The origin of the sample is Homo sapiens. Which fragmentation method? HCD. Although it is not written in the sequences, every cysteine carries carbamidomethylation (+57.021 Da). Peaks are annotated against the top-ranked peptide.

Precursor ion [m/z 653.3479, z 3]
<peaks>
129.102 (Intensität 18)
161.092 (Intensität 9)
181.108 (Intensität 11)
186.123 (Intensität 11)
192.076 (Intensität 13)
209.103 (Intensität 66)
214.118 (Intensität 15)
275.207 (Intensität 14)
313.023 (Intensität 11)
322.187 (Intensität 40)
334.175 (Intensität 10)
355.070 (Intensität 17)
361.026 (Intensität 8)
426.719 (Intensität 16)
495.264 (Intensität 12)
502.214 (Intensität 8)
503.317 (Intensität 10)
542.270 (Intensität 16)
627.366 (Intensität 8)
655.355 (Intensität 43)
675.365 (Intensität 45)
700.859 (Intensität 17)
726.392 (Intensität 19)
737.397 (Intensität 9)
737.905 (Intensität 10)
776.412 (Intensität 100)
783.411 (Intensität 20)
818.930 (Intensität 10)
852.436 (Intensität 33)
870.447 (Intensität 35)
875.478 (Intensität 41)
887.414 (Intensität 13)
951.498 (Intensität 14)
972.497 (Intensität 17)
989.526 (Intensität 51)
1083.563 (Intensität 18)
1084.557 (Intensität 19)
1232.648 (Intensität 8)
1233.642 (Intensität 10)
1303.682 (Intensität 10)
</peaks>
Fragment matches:
129.102 → y1-H2O
181.108 → a2
186.123 → int(VN-CO)
209.103 → b2
214.118 → int(VN)
275.207 → y2
322.187 → b3
334.175 → int(LYG)
426.719 → b9-H2O++
495.264 → y9++
503.317 → y4
542.270 → b5
655.355 → b6
675.365 → y6
726.392 → b7
737.397 → y15++
737.905 → y15++ 13C
776.412 → y7
783.411 → b8
818.930 → y16++
852.436 → b9-H2O
870.447 → b9
875.478 → y8
951.498 → b10-H2O
972.497 → y9-NH3
989.526 → y9
1083.563 → b11
1084.557 → b11 13C
1232.648 → y12
1233.642 → y12 13C
1303.682 → y13
Call: AHLYGIAGSVNVTGDEVKK
Reliability: 0.99
Next best: none in contention
Molecular formula: C86H140N24O28 | Mass error: -2.6 ppm | Protein match: Fructose-1,6-bisphosphatase isozyme 2 (FBP2, O00757) | Residues: 55-73 | Organism: Homo sapiens | Residues whose order the peaks leave open: A1-H2, G14-D15, E16-V17